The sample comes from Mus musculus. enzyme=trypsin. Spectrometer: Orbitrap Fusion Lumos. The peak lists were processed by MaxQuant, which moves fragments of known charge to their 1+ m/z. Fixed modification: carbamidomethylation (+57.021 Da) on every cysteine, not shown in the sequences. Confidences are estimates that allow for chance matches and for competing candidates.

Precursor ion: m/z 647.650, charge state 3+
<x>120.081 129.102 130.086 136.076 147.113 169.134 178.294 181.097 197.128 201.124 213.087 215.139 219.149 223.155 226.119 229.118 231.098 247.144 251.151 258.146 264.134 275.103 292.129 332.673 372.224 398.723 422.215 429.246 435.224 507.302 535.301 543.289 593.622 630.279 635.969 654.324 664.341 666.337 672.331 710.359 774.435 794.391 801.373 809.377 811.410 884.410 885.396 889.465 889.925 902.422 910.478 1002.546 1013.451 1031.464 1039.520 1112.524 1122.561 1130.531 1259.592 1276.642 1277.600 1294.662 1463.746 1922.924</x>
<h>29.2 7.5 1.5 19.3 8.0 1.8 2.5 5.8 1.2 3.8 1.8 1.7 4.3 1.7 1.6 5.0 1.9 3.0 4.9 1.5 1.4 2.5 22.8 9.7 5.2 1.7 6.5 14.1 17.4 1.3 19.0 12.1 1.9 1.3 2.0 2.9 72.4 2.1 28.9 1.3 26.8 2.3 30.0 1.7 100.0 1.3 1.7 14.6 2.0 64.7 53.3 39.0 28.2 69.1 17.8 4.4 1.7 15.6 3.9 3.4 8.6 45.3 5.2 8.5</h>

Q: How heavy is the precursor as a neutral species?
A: Neutral mass = 3 × (m/z − 1.00728) = 1939.928 Da.

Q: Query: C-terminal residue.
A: K, that is, lysine.

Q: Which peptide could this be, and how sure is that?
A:
* HLGNIEFVETEENGPQK: 99%

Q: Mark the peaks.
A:
- 147.11: y1
- 372.22: y3
- 429.25: y4
- 543.29: y5
- 672.33: y6
- 801.37: y7
- 902.42: y8
- 1031.46: y9
- 1130.53: y10
- 1277.60: y11
- 251.15: b2
- 422.22: b4
- 535.30: b5
- 664.34: b6
- 332.67: b6++
- 811.41: b7
- 910.48: b8
- 1039.52: b9
- 129.10: y1-H2O
- 130.09: y1-NH3
- 258.15: y2-NH3
- 654.32: y6-H2O
- 884.41: y8-H2O
- 885.40: y8-NH3
- 1013.45: y9-H2O
- 1112.52: y10-H2O
- 1259.59: y11-H2O
- 794.39: b7-NH3
- 1122.56: b10-H2O
- 223.16: a2
- 507.30: a5
- 201.12: int. VE-CO
- 213.09: int. ET-H2O
- 219.15: int. FV-CO
- 226.12: int. PQ
- 229.12: int. VE
- 231.10: int. ET
- 247.14: int. FV
- 120.08: F immonium

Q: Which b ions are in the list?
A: b2, b4, b5, b6, b7, b8 and b9.

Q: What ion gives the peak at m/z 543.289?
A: It is y5 at m/z 543.289: the last 5 residues (NGPQK), charge 1+.